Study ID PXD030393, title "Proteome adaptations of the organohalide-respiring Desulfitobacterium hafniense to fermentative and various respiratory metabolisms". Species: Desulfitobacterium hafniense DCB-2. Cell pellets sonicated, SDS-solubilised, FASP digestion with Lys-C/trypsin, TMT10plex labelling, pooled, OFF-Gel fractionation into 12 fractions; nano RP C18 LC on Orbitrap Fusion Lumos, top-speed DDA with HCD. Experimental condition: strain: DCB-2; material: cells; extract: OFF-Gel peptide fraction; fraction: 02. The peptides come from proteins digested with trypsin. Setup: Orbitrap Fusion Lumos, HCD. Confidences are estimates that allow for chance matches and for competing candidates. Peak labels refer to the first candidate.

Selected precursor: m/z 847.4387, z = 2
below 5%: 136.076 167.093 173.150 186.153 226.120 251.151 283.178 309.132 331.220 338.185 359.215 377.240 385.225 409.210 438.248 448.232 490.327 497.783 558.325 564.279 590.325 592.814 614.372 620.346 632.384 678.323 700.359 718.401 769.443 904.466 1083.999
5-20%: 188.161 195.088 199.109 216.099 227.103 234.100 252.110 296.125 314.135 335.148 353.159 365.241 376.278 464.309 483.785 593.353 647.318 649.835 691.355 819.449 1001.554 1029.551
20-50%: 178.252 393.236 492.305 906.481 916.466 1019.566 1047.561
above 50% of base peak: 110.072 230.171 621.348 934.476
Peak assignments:
y(6)	647.318
b(1) +(+229.16)-Y	393.236
b(2) +V	492.305
b(3) +E	621.348
b(4) +P	718.401
b(6) +ES	934.476
b(7) +I	1047.561
b(8)^2 +H	592.814
b(10)^2 +GG	649.835
b(11)^2 +T	700.359
b(6)-H2O	916.466
b(7)-H2O	1029.551
b(11)-H2O^2	691.355
a(1)	365.241
a(2)	464.309
a(3)	593.353
a(6)	906.481
a(7)	1019.566
internal HG-CO	167.093
internal HG	195.088
internal EP-CO	199.109
internal GGT	216.099
internal EP	227.103
internal IH	251.151
internal HGG	252.110
internal PES-H2O	296.125
internal PES	314.135
internal SIH	338.185
internal HGGT	353.159
internal PESIH	564.279
Imm-H	110.072
Imm-Y	136.076
intact tag	230.171
Putative IDs:
#1 (+229.16)-YVEPESIHGGTLY - 0.99
Modified residues: a TMT 6/10/11-plex tag on the N-terminus; Molecular formula: C75[13C]4H117N16[15N]O24; Monoisotopic mass: 1692.8562 Da; Matched intensity: 79%; Protein match: Prokaryotic membrane lipoprotein lipid attachment site profile (Dhaf_2543, B8FUF6); Location: 333-345; Observed mass: 1692.863 Da; Stretches of unproven order: E5-S6, L12-Y13